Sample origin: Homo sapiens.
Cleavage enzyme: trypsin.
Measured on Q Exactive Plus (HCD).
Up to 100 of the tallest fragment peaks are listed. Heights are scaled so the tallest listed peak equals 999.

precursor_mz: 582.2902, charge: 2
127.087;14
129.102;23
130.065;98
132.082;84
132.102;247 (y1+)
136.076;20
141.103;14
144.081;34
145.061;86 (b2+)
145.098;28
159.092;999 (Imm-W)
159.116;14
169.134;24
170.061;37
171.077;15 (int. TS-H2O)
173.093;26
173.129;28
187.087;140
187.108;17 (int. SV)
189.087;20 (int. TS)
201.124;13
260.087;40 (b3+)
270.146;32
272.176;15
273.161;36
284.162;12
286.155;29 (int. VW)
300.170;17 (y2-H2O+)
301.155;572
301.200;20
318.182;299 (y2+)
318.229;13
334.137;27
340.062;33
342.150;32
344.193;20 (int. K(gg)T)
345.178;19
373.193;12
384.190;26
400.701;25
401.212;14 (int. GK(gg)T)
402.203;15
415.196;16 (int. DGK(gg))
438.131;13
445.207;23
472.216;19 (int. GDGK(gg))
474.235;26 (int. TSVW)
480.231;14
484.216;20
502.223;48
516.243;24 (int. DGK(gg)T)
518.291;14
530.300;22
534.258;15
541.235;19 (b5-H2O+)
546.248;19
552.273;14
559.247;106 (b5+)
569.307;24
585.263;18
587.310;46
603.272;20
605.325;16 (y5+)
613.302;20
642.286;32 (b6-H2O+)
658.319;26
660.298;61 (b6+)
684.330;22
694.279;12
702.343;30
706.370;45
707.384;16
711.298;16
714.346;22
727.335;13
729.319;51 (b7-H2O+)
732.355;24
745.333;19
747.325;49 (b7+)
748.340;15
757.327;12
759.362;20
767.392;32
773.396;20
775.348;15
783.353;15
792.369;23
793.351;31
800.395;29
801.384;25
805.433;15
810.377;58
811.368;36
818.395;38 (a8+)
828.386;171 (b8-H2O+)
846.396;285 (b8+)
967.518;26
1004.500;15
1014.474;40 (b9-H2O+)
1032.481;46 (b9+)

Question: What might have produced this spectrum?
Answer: SGDGK(gg)TSVWI
Match confidence: secure, 99%
Next best: n/a

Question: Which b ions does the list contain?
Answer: b2, b3, b5, b6, b7, b8 and b9.

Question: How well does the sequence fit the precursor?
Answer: Error in ppm: +3.4 (calculated m/z 582.2882).